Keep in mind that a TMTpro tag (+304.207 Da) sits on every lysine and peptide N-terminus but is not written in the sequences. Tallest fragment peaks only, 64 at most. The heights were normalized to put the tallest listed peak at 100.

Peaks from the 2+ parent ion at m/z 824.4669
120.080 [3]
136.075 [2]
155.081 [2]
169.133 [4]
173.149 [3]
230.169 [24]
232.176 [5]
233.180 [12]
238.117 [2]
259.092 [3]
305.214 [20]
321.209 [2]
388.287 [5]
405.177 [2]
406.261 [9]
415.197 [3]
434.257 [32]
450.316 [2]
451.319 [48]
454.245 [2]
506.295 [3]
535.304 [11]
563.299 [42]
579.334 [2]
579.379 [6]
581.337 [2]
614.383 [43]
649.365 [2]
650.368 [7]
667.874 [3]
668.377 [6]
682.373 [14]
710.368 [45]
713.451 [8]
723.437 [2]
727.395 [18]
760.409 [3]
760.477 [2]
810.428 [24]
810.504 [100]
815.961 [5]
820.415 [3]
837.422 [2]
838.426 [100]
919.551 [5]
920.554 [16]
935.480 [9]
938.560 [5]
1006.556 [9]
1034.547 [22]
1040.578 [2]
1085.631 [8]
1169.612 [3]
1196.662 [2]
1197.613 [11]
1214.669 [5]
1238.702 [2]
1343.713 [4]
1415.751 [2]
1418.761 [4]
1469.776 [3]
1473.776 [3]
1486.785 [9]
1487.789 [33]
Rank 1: EEFQPVYK [high]
Modifications: only the fixed ones
Monoisotopic mass: 1646.9165 Da
Precursor error: +1.7 ppm
Intensity explained: 73%
Bond coverage: 7 of 7
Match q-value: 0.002
Protein: Integrin beta-1 (Itgb1, P09055)
Stretches of unproven order: none
Fragment matches: 120.080 imm F; 136.075 imm Y; 305.214 intact tag; 405.177 int EFQ; 406.261 a1; 434.257 b1; 451.319 y1; 535.304 a2; 563.299 b2; 614.383 y2; 682.373 a3; 710.368 b3; 713.451 y3; 810.428 a4; 810.504 y4; 820.415 b4-H2O; 838.426 b4; 935.480 b5; 938.560 y5; 1006.556 a6; 1034.547 b6; 1085.631 y6; 1169.612 a7; 1196.662 y7-H2O; 1197.613 b7; 1214.669 y7

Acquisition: The biological source of the sample is Mus musculus. The sample: strain: C57BL/6J; genotype: wild type; mixed in run: ages 6, 15, 24 and 30 months. Digestion of the proteins employed trypsin. MS instrument: Orbitrap Fusion Lumos.